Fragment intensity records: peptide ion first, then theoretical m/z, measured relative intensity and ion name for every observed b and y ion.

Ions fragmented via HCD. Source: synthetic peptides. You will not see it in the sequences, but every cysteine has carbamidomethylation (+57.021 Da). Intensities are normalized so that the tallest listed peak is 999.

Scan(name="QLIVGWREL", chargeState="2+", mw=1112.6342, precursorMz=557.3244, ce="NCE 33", ions=[(132.10, 20, "y1"), (242.15, 250, "b2"), (355.23, 140, "b3"), (380.21, 20, "y6^2"), (417.25, 80, "y3"), (491.78, 60, "b8^2"), (603.32, 130, "y4"), (660.35, 999, "y5"), (759.41, 949, "y6"), (872.50, 799, "y7"), (985.58, 70, "y8")])

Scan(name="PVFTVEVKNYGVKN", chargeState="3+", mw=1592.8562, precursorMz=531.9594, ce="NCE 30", ions=[(133.06, 290, "y1"), (197.13, 609, "b2"), (261.16, 320, "y2"), (344.20, 150, "b3"), (360.22, 30, "y3"), (411.73, 70, "y7^2"), (417.25, 110, "y4"), (445.24, 110, "b4"), (461.26, 170, "y8^2"), (507.78, 20, "b9^2"), (525.78, 60, "y9^2"), (544.31, 70, "b5"), (575.32, 170, "y10^2"), (580.31, 100, "y5"), (617.83, 50, "b11^2"), (625.84, 220, "y11^2"), (673.36, 190, "b6"), (694.35, 200, "y6"), (699.37, 999, "y12^2"), (731.41, 20, "b13^2"), (748.91, 250, "y13^2"), (772.42, 80, "b7"), (822.45, 120, "y7"), (900.52, 20, "b8"), (921.52, 70, "y8"), (1050.56, 90, "y9"), (1149.63, 50, "y10"), (1234.65, 30, "b11"), (1250.67, 30, "y11")])

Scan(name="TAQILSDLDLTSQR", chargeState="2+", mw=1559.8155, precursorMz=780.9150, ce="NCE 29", ions=[(173.09, 120, "b2"), (175.12, 40, "y1"), (301.15, 659, "b3"), (303.18, 20, "y2"), (390.21, 130, "y3"), (414.23, 350, "b4"), (474.24, 10, "y8^2"), (491.26, 150, "y4"), (527.32, 120, "b5"), (574.30, 10, "y10^2"), (604.34, 190, "y5"), (614.35, 20, "b6"), (694.87, 30, "y12^2"), (719.37, 200, "y6"), (729.38, 30, "b7"), (832.45, 210, "y7"), (842.46, 10, "b8"), (947.48, 270, "y8"), (957.49, 20, "b9"), (1034.51, 999, "y9"), (1147.60, 829, "y10"), (1260.68, 300, "y11"), (1388.74, 20, "y12")])

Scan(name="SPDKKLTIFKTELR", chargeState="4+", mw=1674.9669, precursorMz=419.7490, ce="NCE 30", ions=[(175.12, 120, "y1"), (185.09, 200, "b2"), (259.65, 130, "y4^2"), (288.20, 579, "y2"), (300.12, 150, "b3"), (323.70, 140, "y5^2"), (335.20, 100, "b6^2"), (385.72, 40, "b7^2"), (397.23, 430, "y6^2"), (417.25, 500, "y3"), (420.58, 120, "b11^3"), (428.21, 70, "b4"), (453.77, 270, "y7^2"), (459.63, 300, "y11^3"), (497.97, 360, "y12^3"), (501.29, 80, "b13^3"), (504.30, 480, "y8^2"), (515.80, 50, "b9^2"), (518.29, 999, "y4"), (530.32, 539, "y13^3"), (556.31, 100, "b5"), (560.84, 220, "y9^2"), (579.85, 70, "b10^2"), (624.89, 210, "y10^2"), (646.39, 430, "y5"), (669.39, 40, "b6"), (688.93, 50, "y11^2"), (746.45, 90, "y12^2"), (793.46, 440, "y6"), (883.52, 40, "b8"), (906.54, 60, "y7"), (1007.59, 40, "y8"), (1030.59, 40, "b9")])

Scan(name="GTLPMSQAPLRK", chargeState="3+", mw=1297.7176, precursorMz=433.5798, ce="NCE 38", ions=[(147.11, 380, "y1"), (159.08, 150, "b2"), (257.18, 90, "y4^2"), (272.16, 100, "b3"), (303.21, 50, "y2"), (400.24, 40, "y7^2"), (416.30, 70, "y3"), (465.76, 60, "y8^2"), (513.35, 619, "y4"), (514.29, 70, "y9^2"), (584.39, 400, "y5"), (712.45, 190, "y6"), (799.48, 999, "y7"), (930.52, 529, "y8")])

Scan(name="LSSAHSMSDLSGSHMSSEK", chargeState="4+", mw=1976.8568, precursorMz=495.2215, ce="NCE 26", ions=[(147.11, 70, "y1"), (201.12, 120, "b2"), (359.66, 20, "y6^2"), (363.19, 20, "y3"), (403.18, 20, "y7^2"), (431.69, 40, "y8^2"), (450.22, 30, "y4"), (475.21, 150, "y9^2"), (531.75, 110, "y10^2"), (540.56, 170, "y15^3"), (564.24, 70, "y16^3"), (581.26, 60, "y5"), (589.26, 20, "y11^2"), (593.25, 440, "y17^3"), (622.26, 999, "y18^3"), (632.78, 100, "y12^2"), (698.30, 80, "y13^2"), (699.31, 50, "b14^2"), (741.81, 160, "y14^2"), (801.36, 10, "b8"), (805.35, 20, "y7"), (810.34, 30, "y15^2"), (845.86, 10, "y16^2"), (862.37, 70, "y8"), (916.38, 40, "b9"), (949.40, 70, "y9")])

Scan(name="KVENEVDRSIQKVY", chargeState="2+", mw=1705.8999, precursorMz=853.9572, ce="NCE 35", ions=[(182.08, 71, "y1"), (228.17, 262, "b2"), (281.15, 95, "y2"), (357.21, 190, "b3"), (409.24, 214, "y3"), (471.26, 48, "b4"), (529.27, 95, "b9^2"), (537.30, 48, "y4"), (585.81, 143, "b10^2"), (600.30, 95, "b5"), (649.84, 452, "b11^2"), (699.37, 119, "b6"), (713.89, 999, "b12^2"), (763.42, 619, "b13^2"), (814.39, 143, "b7"), (893.52, 190, "y7"), (970.50, 48, "b8"), (1008.55, 95, "y8"), (1057.53, 71, "b9"), (1107.62, 95, "y9"), (1170.61, 214, "b10"), (1236.66, 71, "y10"), (1298.67, 285, "b11"), (1350.70, 95, "y11"), (1479.74, 95, "y12")])